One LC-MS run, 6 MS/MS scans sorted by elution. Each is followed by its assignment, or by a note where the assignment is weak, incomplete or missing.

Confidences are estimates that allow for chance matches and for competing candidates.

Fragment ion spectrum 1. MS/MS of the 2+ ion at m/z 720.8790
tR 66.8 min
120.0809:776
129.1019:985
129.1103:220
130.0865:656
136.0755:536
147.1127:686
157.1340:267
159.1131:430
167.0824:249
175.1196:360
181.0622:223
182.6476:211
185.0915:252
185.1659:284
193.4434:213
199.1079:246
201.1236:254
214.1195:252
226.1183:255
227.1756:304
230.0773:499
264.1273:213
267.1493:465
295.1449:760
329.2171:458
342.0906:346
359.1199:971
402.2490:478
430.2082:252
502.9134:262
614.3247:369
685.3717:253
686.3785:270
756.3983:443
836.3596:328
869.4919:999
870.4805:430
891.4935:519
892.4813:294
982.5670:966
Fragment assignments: 175.12 = y1 +R, 402.25 = y3 +VQ, 614.32 = y5 +PD, 685.37 = y6 +A, 756.40 = y7 +A, 869.49 = y8 +I, 982.57 = y9 +I, 230.08 = b2 +DN, 359.12 = b3 +E, 342.09 = b3-NH3, 686.38 = y6 iso1
Peptide call: DNEVIIAAPDVQR selected as M+1
ID confidence: firm, 99%
Modifications: none
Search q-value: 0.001
Order not fixed by the main ion series: D1-N2, P9-D10, V11-Q12

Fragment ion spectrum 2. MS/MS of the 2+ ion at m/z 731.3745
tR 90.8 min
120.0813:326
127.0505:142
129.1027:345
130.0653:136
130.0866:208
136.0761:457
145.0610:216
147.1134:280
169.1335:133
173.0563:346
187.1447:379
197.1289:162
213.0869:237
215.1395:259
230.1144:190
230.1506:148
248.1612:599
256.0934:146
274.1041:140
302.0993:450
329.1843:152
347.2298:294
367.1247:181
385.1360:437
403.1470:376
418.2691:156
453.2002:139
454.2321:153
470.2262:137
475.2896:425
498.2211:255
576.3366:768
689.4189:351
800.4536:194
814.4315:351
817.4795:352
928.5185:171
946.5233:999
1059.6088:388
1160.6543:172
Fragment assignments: 147.11 = y1 +K, 248.16 = y2 +T, 347.23 = y3 +V, 418.27 = y4 +A, 475.29 = y5 +G, 576.34 = y6 +T, 689.42 = y7 +I, 817.48 = y8 +Q, 946.52 = y9 +E, 1059.61 = y10 +I, 1160.65 = y11 +T, 173.06 = b2 +N[Deamidated]G, 302.10 = b3 +E, 403.15 = b4 +T, 129.10 = y1-H2O, 130.09 = y1-NH3, 230.15 = y2-H2O, 800.45 = y8-NH3, 928.52 = y9-H2O, 385.14 = b4-H2O, 498.22 = b5-H2O, 145.06 = a2, 274.10 = a3, 187.14 = int. TI-CO, 197.13 = int. TI-H2O, 215.14 = int. TI, 230.11 = int. TGA, 329.18 = int. TGAV
Peptide call: N[Deamidated]GETIEQITGAVTK
ID confidence: firm, 98%
Modifications: deamidation on N1
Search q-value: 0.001
Order not fixed by the main ion series: N1-G2

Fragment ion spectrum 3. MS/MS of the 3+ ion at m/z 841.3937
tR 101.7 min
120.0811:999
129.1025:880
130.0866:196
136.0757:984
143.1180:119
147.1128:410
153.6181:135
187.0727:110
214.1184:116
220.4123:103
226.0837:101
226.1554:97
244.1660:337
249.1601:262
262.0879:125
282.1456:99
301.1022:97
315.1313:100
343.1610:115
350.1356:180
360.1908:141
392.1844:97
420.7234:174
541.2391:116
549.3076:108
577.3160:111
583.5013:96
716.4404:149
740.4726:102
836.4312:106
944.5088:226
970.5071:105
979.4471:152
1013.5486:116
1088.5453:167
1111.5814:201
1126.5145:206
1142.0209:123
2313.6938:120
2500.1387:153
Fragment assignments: 147.11 = y1 +K, 549.31 = y5, 420.72 = y8^2+ +PGH, 1088.55 = y10 +TF, 979.45 = b8, 1126.51 = b9 +F, 129.10 = y1-H2O, 130.09 = y1-NH3, 187.07 = int. EG, 315.13 = int. GEQ, 120.08 = immonium F, 136.08 = immonium Y
Peptide call: LKEGEQYMFFC[Carbamidomethyl]TFPGHSALMK selected as M+1
ID confidence: good, 90%
Modifications: carbamidomethylation on C11
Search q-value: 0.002
Order not fixed by the main ion series: L1-M8, F10-C11, T12-F13, P14-H16, S17-M20

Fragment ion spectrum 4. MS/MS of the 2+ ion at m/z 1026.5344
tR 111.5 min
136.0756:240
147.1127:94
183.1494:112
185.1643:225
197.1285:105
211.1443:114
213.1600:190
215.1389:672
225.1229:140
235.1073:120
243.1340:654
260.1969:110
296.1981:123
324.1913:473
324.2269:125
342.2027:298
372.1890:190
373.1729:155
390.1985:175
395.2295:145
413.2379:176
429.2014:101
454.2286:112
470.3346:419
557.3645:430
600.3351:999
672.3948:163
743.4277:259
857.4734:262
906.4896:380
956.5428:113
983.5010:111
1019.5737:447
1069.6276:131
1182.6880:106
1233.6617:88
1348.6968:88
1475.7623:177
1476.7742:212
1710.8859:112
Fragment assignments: 147.11 = y1 +K, 260.20 = y2 +L, 470.33 = y4 +PL, 557.36 = y5 +S, 672.39 = y6 +D, 743.43 = y7 +A, 906.49 = y8 +Y, 1019.57 = y9 +L, 1233.66 = y11 +N[Deamidated]V, 1348.70 = y12 +D, 1476.77 = y14 +GA, 243.13 = b2 +EL, 342.20 = b3 +V, 413.24 = b4 +A, 225.12 = b2-H2O, 324.19 = b3-H2O, 395.23 = b4-H2O, 215.14 = a2, 183.15 = int. PL-CO, 185.16 = int. LV-CO, 211.14 = int. PL, 213.16 = int. LV, 235.11 = int. AY, 324.23 = int. PLL, 136.08 = immonium Y
Peptide call: ELVAYGADN[Deamidated]VLYADSPLLK
ID confidence: good, 95%
Modifications: deamidation on N9
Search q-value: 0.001
Order not fixed by the main ion series: E1-L2, G6-A7, N9-V10, P16-L17

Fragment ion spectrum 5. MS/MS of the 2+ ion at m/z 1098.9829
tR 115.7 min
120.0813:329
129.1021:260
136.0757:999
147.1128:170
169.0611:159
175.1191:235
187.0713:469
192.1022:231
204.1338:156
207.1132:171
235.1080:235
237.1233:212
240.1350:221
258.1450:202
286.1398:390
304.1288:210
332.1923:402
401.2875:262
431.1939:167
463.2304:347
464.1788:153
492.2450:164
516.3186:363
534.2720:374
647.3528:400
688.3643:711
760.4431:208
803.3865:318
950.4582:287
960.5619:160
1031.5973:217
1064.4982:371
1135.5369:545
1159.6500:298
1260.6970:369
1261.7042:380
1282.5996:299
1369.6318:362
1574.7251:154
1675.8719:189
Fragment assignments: 175.12 = y1 +R, 401.29 = y3 +LL, 516.32 = y4 +D, 688.36 = y6 +GD, 803.39 = y7 +D, 950.46 = y8 +F, 1064.50 = y9 +N, 1135.54 = y10 +A, 1282.60 = y11 +F, 1369.63 = y12 +S, 304.13 = b3-H2O, 237.12 = a2, 169.06 = int. GE-H2O, 187.07 = int. GE, 207.11 = int. FS-CO, 235.11 = int. FS, 120.08 = immonium F, 136.08 = immonium Y
Peptide call: YTGEGN[Deamidated]GFSFANFDGDDLLR selected as M+1
ID confidence: good, 85%
Modifications: deamidation on N6
Order not fixed by the main ion series: Y1-F8, G15-D16

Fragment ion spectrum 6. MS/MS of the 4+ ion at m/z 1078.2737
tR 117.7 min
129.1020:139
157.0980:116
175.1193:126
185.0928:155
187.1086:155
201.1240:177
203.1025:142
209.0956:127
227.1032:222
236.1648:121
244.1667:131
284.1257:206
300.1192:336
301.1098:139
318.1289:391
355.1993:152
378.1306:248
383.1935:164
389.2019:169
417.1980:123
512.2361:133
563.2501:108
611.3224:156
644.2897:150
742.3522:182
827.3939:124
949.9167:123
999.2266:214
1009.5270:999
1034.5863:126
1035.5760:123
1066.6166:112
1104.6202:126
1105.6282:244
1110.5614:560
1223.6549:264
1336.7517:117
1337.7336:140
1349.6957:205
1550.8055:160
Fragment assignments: 175.12 = y1 +R, 611.32 = y5, 742.35 = y6 +M, 1009.53 = y9 +PVA, 1110.56 = y10 +T, 1223.65 = y11 +I, 1336.75 = y12 +L, 203.10 = b2 +TT, 318.13 = b3 +D, 417.20 = b4 +V, 185.09 = b2-H2O, 300.12 = b3-H2O, 644.29 = b7-H2O, 389.20 = a4, 129.10 = int. GV-CO, 157.10 = int. GV, 201.12 = int. VT, 227.10 = int. PE, 284.13 = int. PEG, 383.19 = int. PEGV, 512.24 = int. PEGVE
Peptide call: TTDVTGSISLPEGVEMVM[Oxidation]PGDHIDMNVELITPVAMHEGLR selected as M+3
ID confidence: speculative, 30%
Alternative assignments: TTDVTGSISLPEGVEMVMPGDHIDM[Oxidation]NVELITPVAMHEGLR selected as M+3 - speculative, 30%; TTDVTGSISLPEGVEM[Oxidation]VMPGDHIDMNVELITPVAMHEGLR selected as M+3 - speculative, 25%
The site of the modification is ambiguous.

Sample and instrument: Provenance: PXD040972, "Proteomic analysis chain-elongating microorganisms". Enzymatic digestion was performed using trypsin. Instrument and fragmentation method: Q Exactive, HCD.